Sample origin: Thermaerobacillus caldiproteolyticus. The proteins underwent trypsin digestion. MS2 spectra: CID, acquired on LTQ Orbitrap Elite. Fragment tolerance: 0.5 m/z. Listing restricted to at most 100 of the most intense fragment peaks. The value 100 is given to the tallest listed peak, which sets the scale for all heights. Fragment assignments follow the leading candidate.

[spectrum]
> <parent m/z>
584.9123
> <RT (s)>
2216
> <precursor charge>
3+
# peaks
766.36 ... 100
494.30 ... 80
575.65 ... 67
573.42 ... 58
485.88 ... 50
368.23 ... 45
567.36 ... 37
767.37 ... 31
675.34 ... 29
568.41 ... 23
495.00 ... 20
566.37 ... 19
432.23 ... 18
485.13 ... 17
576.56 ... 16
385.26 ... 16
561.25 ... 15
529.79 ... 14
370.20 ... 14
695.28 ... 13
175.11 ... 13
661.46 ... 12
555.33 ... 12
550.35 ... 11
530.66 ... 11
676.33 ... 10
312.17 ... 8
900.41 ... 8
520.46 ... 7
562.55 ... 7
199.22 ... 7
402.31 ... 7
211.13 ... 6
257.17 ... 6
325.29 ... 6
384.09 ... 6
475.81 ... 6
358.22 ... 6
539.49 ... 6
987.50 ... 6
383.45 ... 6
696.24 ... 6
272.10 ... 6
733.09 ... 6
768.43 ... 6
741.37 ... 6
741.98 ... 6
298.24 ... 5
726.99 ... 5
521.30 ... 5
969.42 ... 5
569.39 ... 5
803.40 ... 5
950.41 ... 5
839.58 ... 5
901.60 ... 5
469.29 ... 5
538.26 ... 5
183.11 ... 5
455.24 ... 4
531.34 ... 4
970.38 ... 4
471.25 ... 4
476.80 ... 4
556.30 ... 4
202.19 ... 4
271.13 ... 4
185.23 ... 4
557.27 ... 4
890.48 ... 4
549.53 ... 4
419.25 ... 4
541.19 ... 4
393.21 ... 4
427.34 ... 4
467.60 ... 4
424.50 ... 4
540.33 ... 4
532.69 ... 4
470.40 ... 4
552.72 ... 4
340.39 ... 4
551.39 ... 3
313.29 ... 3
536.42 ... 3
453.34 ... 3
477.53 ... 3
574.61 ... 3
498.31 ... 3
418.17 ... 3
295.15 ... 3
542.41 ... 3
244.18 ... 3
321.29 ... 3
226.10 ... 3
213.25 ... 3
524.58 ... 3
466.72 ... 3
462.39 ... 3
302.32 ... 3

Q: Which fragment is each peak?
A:
- y1+ +R, 175.11
- y3+ +C[Carbamidomethyl]P, 432.23
- y4+ +E, 561.25
- y5+ +N, 675.34
- y6+ +Q, 803.40
- y7+ +S, 890.48
- y8+ +P, 987.50
- y8++, 494.30
- y9++ +A, 529.79
- b3+ +SHC[Carbamidomethyl], 385.26
- b5+ +FY, 695.28
- b6+ +A, 766.36
- b8+ +PS, 950.41
- b11++ +QNE, 661.46
- y5+ iso1, 676.33
- b5+ iso1, 696.24
- b6+ iso1, 767.37

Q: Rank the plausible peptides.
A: SHC[Carbamidomethyl]FYAPSQNEC[Carbamidomethyl]PR (0.99)

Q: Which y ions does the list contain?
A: y1, y3, y4, y5, y6, y7, y8 and y9.